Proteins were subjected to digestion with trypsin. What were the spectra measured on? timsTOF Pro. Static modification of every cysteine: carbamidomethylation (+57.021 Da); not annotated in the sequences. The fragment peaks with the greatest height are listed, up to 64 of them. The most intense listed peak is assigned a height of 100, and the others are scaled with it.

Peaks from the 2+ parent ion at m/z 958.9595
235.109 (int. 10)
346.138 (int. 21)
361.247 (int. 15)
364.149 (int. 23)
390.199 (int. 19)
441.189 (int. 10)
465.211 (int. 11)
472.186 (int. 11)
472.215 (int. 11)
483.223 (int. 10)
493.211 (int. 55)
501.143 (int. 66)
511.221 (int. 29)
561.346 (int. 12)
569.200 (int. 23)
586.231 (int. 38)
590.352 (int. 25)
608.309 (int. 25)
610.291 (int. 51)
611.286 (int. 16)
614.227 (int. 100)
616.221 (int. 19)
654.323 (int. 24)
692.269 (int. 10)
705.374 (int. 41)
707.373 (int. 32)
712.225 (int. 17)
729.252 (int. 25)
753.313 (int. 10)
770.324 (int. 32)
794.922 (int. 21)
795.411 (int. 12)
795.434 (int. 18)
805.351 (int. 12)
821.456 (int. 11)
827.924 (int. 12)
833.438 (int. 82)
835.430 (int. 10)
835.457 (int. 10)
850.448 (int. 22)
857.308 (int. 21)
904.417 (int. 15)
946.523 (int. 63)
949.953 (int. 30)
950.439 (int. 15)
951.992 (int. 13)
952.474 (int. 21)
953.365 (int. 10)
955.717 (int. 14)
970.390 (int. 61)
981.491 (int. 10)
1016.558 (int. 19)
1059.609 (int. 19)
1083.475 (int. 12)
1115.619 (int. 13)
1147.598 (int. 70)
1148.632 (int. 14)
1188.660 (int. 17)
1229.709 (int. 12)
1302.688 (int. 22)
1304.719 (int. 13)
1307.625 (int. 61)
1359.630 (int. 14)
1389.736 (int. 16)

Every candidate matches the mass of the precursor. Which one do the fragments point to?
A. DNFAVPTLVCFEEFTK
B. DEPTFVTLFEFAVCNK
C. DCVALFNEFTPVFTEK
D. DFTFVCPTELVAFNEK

Candidate D. Number of matched b and y ions: 0 for A, 0 for B, 1 for C and 11 for D.

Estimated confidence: near certain, 99%
Peak annotations:
- y3, 390.199
- y5, 608.309
- y6, 707.373
- y10, 1147.598
- y11, 1307.625
- y11++, 654.323
- y14++, 827.924
- b3, 364.149
- b4, 511.221
- b5, 610.291
- b6, 770.324
- b3-H2O, 346.138
- b4-H2O, 493.211
- a2, 235.109
- a4, 483.223
- p-H2O++, 949.953
- p-NH3++, 950.439